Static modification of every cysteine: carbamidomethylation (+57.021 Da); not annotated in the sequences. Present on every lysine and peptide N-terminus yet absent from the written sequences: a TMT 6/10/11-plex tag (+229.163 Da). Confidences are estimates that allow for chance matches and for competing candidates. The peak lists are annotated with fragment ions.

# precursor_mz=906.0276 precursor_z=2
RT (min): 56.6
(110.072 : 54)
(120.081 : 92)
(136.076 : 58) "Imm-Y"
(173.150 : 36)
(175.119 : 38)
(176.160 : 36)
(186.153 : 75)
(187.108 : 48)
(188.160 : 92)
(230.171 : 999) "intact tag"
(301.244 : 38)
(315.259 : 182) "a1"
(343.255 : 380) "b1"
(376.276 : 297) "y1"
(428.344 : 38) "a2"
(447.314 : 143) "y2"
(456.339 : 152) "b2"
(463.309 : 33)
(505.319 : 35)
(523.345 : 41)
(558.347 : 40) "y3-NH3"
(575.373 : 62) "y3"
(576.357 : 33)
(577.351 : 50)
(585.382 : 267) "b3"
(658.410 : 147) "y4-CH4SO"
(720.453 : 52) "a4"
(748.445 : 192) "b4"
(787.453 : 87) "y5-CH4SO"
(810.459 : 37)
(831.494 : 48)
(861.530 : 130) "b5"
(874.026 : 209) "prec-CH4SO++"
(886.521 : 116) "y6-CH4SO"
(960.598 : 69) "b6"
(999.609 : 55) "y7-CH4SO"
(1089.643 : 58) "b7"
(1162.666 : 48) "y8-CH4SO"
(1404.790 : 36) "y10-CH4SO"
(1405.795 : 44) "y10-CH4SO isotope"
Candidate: IIQ(+0.98)YIVEM(+15.99)QAK (very strong, 99%)
Molecular formula: C77[13C]8H141N15[15N]2O23S
Share of listed intensity explained: 83%
Bond coverage: 10 of 10
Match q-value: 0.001
Order not shown by the fragments: none

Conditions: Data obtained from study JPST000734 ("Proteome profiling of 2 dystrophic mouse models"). Species: Mus musculus. The sample: strain: C57BL/6 background; material: tibialis anterior muscle; health: mixed: healthy and Duchenne muscular dystrophy models; time: 16 weeks of age; multiplexed genotypes: wild type, mdx, mdx52 (3 mice each); fraction: IEF fraction 53. The proteins had been digested by trypsin. Acquisition: HCD on Q Exactive.